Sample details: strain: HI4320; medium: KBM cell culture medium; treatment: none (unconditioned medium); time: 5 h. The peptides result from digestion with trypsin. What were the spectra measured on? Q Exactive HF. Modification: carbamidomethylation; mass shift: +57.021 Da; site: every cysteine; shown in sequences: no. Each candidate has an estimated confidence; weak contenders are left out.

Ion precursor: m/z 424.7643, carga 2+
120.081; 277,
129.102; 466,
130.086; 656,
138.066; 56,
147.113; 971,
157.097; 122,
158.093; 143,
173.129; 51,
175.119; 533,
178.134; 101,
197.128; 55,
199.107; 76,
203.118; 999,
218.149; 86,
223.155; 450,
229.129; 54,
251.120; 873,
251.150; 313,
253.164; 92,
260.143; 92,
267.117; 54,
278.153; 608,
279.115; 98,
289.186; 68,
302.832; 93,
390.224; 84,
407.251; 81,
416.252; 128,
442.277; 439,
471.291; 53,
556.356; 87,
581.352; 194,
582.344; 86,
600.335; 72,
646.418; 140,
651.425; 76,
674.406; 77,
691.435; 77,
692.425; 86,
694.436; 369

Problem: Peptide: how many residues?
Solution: Peptide length = 7 residues.

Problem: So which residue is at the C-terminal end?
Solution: Arginine (R)

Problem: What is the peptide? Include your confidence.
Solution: {"HLRPVAR": 0.95}

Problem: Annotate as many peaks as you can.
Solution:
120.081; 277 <?>,
129.102; 466 <?>,
130.086; 656 <?>,
138.066; 56 <?>,
147.113; 971 <?>,
157.097; 122 <?>,
158.093; 143 <y1-17>,
173.129; 51 <?>,
175.119; 533 <y1>,
178.134; 101 <?>,
197.128; 55 <?>,
199.107; 76 <?>,
203.118; 999 <?>,
218.149; 86 <?>,
223.155; 450 <a2>,
229.129; 54 <y2-17>,
251.120; 873 <?>,
251.150; 313 <b2>,
253.164; 92 <?>,
260.143; 92 <?>,
267.117; 54 <?>,
278.153; 608 <?>,
279.115; 98 <?>,
289.186; 68 <?>,
302.832; 93 <?>,
390.224; 84 <b3-17>,
407.251; 81 <b3>,
416.252; 128 <parent-17^2>,
442.277; 439 <y4>,
471.291; 53 <?>,
556.356; 87 <?>,
581.352; 194 <y5-17>,
582.344; 86 <?>,
600.335; 72 <?>,
646.418; 140 <a6>,
651.425; 76 <?>,
674.406; 77 <b6>,
691.435; 77 <?>,
692.425; 86 <?>,
694.436; 369 <y6-17>

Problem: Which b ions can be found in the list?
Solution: b2, b3 and b6.

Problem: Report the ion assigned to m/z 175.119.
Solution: The ion observed at m/z 175.119 is y1. It represents the last residue (R), charge 1+.